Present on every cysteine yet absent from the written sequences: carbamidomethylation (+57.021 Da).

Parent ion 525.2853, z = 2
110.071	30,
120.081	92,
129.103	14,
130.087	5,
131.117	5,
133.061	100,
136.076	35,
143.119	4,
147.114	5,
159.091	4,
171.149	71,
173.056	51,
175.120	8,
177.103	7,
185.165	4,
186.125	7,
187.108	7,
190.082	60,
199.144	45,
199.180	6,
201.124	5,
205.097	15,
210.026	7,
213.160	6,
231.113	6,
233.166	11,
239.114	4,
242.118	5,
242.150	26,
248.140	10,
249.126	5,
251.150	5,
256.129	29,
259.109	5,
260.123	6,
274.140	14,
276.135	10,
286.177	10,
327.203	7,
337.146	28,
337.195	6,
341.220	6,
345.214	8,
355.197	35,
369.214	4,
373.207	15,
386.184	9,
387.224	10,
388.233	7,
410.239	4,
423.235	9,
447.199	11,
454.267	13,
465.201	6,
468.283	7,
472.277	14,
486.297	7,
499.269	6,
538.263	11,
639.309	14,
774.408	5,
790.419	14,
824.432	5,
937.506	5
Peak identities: F immonium (120.081) | y1 (133.061) | a2 (171.149) | y2-NH3 (173.056) | internal-FG-CO (177.103) | internal-VL-CO (185.165) | internal-VS (187.108) | y2 (190.082) | b2 (199.144) | internal-FG (205.097) | internal-VL (213.160) | internal-LQ (242.150) | internal-QF-CO (248.140) | internal-VSS-H2O (256.129) | internal-VSS (274.140) | internal-QF (276.135) | b3 (286.177) | y3 (337.146) | internal-VLQ (341.220) | a4 (345.214) | b4-H2O (355.197) | b4 (373.207) | internal-SSVL (387.224) | y4-H2O (447.199) | b5-H2O (454.267) | b5 (472.277)
Possible sequences:
1. VVSSVLQFGN | 99%
Mass error: +0.7 ppm; Cleavages seen: 7 of 9; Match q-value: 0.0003; Species: Homo sapiens; Measured neutral mass: 1048.556 Da; Residues whose order the peaks leave open: L6-Q7

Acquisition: Species sampled: Homo sapiens. Sample details: strain: HEK293T; material: cells; genotype: overexpression of GFP-USF2; treatment: GFP-Trap pull-down (bait GFP-USF2); extract: GFP-Trap eluate. The sample was digested using trypsin. Instrument used: Orbitrap Exploris 240. Fragmentation used: HCD.